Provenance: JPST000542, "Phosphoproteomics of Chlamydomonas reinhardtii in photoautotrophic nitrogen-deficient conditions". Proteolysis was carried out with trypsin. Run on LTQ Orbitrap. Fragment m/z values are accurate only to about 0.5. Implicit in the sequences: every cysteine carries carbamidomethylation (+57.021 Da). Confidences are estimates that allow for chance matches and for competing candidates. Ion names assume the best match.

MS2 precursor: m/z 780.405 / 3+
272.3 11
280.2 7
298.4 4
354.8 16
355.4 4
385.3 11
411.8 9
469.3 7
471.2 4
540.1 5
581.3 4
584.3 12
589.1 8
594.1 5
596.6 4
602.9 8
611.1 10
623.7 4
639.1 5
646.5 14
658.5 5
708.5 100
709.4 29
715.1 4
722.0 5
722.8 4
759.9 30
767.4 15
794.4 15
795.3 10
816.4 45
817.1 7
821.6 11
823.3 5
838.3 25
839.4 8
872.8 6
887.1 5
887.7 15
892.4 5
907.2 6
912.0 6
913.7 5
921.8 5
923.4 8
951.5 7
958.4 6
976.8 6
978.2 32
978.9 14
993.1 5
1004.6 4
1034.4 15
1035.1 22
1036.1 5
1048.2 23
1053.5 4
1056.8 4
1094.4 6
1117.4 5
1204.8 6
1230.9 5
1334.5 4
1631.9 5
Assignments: 272.3: y2; 354.8: y6++; 385.3: y3; 469.3: b6-H3PO4; 602.9: y12++; 611.1: b8-H3PO4 or y5; 646.5: y13++; 708.5: y6; 759.9: b17++; 767.4: b18-H3PO4++; 816.4: b18++ or y16++; 821.6: y7; 838.3: b9; 839.4: b9 13C; 887.1: y18++; 978.2: b21++; 1034.4: b23-H3PO4++ or b22++; 1117.4: b12-H2O; 1204.8: y12; 1631.9: b18
Candidate: S(ph)VDGGAAAEPISPASGALPLLLPR - very strong, 98%
Formula: C100H168N27O35P; Monoisotopic mass: 2338.1934 Da; Share of listed intensity explained: 53%; Bonds covered: 8 of 23; Neutral mass: 2338.193 Da